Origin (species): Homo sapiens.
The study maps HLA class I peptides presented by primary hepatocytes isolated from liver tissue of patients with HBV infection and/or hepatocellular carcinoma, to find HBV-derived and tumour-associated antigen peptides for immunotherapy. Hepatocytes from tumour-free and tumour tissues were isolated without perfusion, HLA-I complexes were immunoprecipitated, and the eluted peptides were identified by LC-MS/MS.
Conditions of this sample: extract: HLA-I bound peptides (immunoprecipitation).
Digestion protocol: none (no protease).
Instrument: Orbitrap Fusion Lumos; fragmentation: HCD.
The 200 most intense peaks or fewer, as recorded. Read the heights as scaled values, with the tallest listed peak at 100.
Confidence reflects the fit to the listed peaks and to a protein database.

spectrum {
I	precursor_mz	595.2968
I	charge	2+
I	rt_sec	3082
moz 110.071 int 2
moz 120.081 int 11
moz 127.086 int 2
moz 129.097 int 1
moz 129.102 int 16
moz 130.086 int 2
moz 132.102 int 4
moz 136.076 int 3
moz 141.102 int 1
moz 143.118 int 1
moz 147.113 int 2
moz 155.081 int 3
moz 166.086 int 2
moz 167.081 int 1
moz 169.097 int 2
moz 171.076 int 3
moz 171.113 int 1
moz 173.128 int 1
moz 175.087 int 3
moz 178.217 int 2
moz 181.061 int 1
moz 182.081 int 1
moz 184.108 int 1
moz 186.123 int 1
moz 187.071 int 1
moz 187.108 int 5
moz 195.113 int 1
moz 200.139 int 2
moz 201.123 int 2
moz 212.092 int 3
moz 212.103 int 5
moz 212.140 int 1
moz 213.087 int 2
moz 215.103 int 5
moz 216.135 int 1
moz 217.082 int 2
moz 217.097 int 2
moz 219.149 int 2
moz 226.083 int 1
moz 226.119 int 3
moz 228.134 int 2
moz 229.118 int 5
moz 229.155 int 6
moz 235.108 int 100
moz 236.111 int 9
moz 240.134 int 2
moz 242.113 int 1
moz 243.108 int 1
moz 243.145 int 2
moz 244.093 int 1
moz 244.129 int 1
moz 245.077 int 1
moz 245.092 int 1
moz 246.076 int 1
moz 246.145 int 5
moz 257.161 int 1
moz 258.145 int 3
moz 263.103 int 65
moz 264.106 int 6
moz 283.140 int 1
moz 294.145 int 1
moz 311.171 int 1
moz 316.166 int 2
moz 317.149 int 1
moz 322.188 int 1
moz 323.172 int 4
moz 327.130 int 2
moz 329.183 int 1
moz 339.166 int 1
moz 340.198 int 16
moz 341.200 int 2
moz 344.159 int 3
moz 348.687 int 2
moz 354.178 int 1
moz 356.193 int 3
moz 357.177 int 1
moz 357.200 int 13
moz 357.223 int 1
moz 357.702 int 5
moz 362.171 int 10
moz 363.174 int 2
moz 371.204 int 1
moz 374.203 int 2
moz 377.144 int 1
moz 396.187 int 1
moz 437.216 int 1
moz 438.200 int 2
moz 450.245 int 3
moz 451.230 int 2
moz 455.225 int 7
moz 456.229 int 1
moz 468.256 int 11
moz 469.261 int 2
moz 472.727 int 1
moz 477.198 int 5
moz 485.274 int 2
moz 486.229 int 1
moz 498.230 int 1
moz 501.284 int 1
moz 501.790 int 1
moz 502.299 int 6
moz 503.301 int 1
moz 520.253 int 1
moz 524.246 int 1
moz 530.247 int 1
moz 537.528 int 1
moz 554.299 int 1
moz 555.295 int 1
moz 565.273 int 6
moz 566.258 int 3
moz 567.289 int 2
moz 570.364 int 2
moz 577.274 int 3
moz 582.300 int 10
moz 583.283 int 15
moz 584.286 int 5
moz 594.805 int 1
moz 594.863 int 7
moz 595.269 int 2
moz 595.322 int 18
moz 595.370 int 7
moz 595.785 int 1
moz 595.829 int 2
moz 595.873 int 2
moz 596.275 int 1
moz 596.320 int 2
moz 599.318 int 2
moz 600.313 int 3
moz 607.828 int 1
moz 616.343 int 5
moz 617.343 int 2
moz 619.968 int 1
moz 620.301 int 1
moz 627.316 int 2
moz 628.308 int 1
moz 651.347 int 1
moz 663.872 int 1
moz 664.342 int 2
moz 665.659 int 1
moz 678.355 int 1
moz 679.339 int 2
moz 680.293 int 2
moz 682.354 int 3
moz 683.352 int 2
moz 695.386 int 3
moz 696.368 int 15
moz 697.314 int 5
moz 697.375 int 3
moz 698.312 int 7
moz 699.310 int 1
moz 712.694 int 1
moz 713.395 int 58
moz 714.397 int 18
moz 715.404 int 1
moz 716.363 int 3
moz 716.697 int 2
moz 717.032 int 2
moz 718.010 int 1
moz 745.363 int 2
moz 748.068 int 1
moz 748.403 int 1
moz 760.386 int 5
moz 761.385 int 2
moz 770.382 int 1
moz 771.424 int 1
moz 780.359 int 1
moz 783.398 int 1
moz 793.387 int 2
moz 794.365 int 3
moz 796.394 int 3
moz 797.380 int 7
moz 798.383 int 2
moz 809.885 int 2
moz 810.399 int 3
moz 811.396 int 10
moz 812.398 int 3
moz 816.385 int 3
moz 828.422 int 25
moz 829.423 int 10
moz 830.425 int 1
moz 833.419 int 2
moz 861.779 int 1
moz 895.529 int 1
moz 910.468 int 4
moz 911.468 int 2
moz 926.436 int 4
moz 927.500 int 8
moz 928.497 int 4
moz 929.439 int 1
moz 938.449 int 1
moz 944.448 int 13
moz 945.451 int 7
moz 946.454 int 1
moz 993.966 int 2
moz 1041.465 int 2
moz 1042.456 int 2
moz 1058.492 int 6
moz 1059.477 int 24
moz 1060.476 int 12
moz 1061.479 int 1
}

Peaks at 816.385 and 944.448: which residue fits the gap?
The step is 128.063; glutamine (Q) has residue mass 128.059 and matches it.

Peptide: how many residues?
It contains 10 residues.

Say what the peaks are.
Imm-F	120.081
y1	132.102
internal PN-CO	184.108
internal VD-CO	187.108
internal PN	212.103
internal DP	213.087
internal VD	215.103
y2-H2O	228.134
y2-NH3	229.118
a2	235.108
a2 M+1	236.111
internal QN	243.108
internal NK	243.145
b2-H2O	245.092
y2	246.145
internal KQ	257.161
b2	263.103
b2 M+1	264.106
internal DPN	327.130
internal PNK	340.198
internal PNK M+1	341.200
b3-H2O	344.159
y6-NH3(2+)	348.687
y3-H2O	356.193
y3-NH3	357.177
y6(2+)	357.200
y6(2+) M+1	357.702
b3	362.171
b3 M+1	363.174
internal NKQ	371.204
y3	374.203
internal DPNK	455.225
internal DPNK M+1	456.229
internal PNKQ	468.256
internal PNKQ M+1	469.261
b8(2+)	472.727
b4	477.198
y4-NH3	485.274
y4	502.299
y4 M+1	503.301
internal PNKQN	582.300
y5-NH3	599.318
y5	616.343
y5 M+1	617.343
y6-NH3	696.368
y6-NH3 M+1	697.375
y6	713.395
y6 M+1	714.397
y6 M+2	715.404
y7-NH3	811.396
y7-NH3 M+1	812.398
b7	816.385
y7	828.422
y7 M+1	829.423
y7 M+2	830.425
y8-NH3	910.468
y8-NH3 M+1	911.468
b8-H2O	926.436
b8	944.448
b8 M+1	945.451
b8 M+2	946.454
b9-NH3	1041.465
b9	1058.492

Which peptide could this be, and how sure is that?
DFVDPNKQNL
Confidence: firm

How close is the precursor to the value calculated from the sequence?
The calculated m/z is 595.2960, so the error is +1.3 ppm.